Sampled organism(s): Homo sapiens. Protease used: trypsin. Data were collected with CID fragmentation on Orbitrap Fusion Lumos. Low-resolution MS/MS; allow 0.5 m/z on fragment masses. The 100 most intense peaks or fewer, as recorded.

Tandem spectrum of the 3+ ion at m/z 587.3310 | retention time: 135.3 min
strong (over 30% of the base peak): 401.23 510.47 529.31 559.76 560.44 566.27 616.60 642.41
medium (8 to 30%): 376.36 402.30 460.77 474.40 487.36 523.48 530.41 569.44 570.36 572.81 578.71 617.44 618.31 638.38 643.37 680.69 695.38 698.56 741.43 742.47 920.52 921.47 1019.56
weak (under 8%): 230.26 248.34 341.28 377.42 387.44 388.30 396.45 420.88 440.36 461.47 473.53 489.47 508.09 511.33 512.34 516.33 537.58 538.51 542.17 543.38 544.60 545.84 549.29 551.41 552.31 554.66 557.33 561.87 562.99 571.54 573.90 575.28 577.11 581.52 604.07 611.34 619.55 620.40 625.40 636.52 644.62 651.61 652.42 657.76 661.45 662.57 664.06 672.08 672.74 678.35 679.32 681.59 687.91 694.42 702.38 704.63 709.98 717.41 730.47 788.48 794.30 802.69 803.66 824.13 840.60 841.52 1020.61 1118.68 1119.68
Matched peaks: 401.23 y_3 | 402.30 y_3 13C | 460.77 b_6 2+ | 510.47 b_7 2+ | 529.31 y_4 | 530.41 y_4 13C | 549.29 b_3 | 559.76 b_8 2+ | 616.60 b_9 2+ | 625.40 y_5-NH3 | 642.41 y_5 | 643.37 y_5 13C | 678.35 b_4 | 680.69 b_10 2+ | 741.43 y_6 | 742.47 y_6 13C | 840.60 y_7 | 841.52 y_7 13C | 920.52 b_6 | 1019.56 b_7 | 1020.61 b_7 13C | 1118.68 b_8 | 1119.68 b_8 13C
Best match: (+229.16)-TFAELEVVLQPER
Match confidence: fairly high
Also possible: n/a
PTMs: a TMT 6/10/11-plex tag on the N-terminus
Precursor mass error: -0.4 ppm
Share of listed intensity explained: 47%
Protein: Zinc finger and BTB domain-containing protein 11 (ZBTB11, O95625)
Species: Homo sapiens
Neutral mass: 1758.971 Da
Residues the ladder does not order: T1-A3, L5-E6, P11-R13